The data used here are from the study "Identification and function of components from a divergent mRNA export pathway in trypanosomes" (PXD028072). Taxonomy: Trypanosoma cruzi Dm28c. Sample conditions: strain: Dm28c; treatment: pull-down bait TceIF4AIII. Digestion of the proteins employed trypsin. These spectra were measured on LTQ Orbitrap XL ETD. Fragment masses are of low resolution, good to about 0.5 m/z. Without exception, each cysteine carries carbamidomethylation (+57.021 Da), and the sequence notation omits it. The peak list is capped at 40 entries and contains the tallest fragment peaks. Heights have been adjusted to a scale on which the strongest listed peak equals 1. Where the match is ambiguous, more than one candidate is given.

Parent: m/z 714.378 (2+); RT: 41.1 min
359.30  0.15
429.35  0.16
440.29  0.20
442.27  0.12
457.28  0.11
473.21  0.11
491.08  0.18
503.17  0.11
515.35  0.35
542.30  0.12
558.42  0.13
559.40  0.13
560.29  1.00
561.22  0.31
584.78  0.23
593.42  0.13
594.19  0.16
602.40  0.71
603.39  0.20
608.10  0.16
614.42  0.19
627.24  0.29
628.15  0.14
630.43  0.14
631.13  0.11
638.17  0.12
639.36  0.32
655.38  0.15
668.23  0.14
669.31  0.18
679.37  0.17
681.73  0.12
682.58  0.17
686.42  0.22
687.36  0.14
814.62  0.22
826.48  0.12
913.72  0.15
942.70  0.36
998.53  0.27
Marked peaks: no assignments
Candidates: unknown
Neutral mass: 1426.741 Da